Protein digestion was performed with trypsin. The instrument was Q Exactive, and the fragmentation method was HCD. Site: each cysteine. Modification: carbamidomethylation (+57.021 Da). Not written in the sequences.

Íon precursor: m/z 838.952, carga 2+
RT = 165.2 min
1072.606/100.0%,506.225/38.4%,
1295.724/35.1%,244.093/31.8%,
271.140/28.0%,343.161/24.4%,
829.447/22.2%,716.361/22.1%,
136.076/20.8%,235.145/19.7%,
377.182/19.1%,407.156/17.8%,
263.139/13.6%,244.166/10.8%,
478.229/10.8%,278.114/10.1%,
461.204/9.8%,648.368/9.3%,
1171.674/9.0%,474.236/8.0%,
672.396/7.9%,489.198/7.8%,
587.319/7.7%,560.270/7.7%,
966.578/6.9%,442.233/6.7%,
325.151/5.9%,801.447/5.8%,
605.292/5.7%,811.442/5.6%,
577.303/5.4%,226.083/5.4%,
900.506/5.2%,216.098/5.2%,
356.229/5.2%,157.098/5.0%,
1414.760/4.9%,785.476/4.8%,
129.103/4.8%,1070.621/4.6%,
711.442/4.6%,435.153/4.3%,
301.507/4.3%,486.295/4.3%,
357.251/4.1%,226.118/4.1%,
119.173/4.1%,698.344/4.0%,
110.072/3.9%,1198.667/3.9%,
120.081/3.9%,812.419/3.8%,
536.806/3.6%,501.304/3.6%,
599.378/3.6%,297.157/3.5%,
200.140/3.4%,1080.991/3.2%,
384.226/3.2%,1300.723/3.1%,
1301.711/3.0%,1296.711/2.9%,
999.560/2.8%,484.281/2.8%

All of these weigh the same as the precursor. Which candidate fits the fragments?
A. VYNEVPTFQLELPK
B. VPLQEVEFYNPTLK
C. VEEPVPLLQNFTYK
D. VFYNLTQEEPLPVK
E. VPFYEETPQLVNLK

VYNEVPTFQLELPK, candidate A. Series b and y, matched ions: 13 for A, 0 for B, 0 for C, 1 for D and 0 for E.

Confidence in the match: 99%
Labelled peaks: 244.166 [y2], 357.251 [y3], 486.295 [y4], 599.378 [y5], 1072.606 [y9], 536.806 [y9²⁺], 1171.674 [y10], 1300.723 [y11], 1414.760 [y12], 263.139 [b2], 377.182 [b3], 506.225 [b4], 605.292 [b5], 129.103 [y1-H2O], 489.198 [b4-NH3], 235.145 [a2], 478.229 [a4], 577.303 [a5], 216.098 [internal-NE-CO], 226.083 [internal-NE-H2O], 244.093 [internal-NE], 278.114 [internal-YN], 325.151 [internal-NEV-H2O], 343.161 [internal-NEV], 407.156 [internal-YNE], 474.236 [internal-PTFQ], 587.319 [internal-PTFQL], 716.361 [internal-PTFQLE], 120.081 [imm F], 136.076 [imm Y]